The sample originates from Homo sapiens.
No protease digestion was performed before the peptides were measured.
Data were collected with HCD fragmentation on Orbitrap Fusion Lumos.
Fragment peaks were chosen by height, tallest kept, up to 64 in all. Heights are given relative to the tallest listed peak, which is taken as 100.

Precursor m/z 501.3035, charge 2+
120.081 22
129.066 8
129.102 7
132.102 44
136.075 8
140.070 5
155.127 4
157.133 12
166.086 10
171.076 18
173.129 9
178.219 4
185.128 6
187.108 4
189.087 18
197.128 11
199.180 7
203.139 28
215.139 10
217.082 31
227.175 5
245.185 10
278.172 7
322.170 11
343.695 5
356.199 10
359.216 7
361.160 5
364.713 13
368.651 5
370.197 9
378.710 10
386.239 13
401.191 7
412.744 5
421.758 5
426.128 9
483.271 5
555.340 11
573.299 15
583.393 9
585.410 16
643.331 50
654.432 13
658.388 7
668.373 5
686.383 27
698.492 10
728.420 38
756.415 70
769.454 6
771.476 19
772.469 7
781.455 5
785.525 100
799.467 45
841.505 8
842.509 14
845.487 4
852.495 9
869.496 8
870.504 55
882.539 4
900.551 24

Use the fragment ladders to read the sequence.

The precursor's neutral mass is 1000.592 Da, given m/z 501.3035 and charge 2+.

y series, read from the C-terminus, starting from water plus a proton (19.018):
y1 132.102: +113.084 = L/I
y2 203.139: +71.037 = A
y 585.410: +382.271 = an unassigned stretch
y 698.492: +113.082 = L/I
y 785.525: +87.033 = S
y 900.551: +115.026 = D
The gap from the last y ion to the whole peptide (MH+) is 101.05, which corresponds to T

In the b series, reading runs from the N-terminus and begins at a proton (1.007):
b2 217.082: +216.075 = a gap that fits C + L/I, or D + T, or E + S (order open)
b 573.299: +356.217 = an unassigned stretch
b 686.383: +113.084 = L/I
b 799.467: +113.084 = L/I
b 870.504: +71.037 = A
Delta mass, final b ion to full peptide (MH+ minus water): 113.09 = L/I

Across the two ladders, b 573.299 to the complement of y 585.410: 156.10 = R

Result: TDSIRLLAL, 1000.592 Da (calculated). These steps cannot tell L from I.

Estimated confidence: 0.99
Fragment assignments:
785.53 y7
870.50 b8
799.47 b7
132.10 y1
217.08 b2
203.14 y2
686.38 b6
900.55 y8
771.48 a7
189.09 a2
585.41 y5
573.30 b5
842.51 a8
698.49 y6
852.50 b8-H2O
658.39 a6
199.18 int. LL-CO
185.13 y2-H2O
343.70 b6(2+)
227.18 int. LL
668.37 b6-H2O
781.46 b7-H2O
882.54 y8-H2O